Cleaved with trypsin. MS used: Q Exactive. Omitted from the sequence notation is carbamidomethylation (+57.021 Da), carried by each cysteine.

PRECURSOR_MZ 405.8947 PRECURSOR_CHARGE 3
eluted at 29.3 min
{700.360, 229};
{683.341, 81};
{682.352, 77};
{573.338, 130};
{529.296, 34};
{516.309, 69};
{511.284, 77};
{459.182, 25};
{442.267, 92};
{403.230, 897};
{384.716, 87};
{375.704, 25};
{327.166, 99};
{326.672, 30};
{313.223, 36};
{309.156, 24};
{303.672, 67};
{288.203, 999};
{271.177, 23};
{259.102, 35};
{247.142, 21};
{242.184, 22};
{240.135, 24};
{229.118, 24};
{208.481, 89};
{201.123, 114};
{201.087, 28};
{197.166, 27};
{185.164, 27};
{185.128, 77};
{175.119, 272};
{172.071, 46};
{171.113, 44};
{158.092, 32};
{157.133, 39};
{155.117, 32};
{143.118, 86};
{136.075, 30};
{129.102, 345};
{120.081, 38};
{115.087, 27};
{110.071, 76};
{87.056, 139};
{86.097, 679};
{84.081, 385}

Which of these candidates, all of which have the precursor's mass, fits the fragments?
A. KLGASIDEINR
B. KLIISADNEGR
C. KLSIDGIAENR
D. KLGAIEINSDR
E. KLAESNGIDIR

Option E, KLAESNGIDIR.

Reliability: very high, 99%
Identified fragments: 84.081 = immonium K-NH3, 86.097 = immonium L/I, 87.056 = immonium N, 143.118 = int. GI-CO, 157.133 = int. LA-CO, 158.092 = y1-NH3, 171.113 = int. GI, 172.071 = int. NG, 175.119 = y1, 185.128 = int. LA, 201.087 = int. AE, 201.123 = int. ID-CO, 229.118 = int. ID, 242.184 = b2, 259.102 = int. SNG, 271.177 = y2-NH3, 288.203 = y2, 313.223 = b3, 403.230 = y3, 442.267 = b4, 511.284 = b5-H2O, 516.309 = y4, 529.296 = b5, 573.338 = y5, 682.352 = b7-H2O, 683.341 = b7-NH3, 700.360 = b7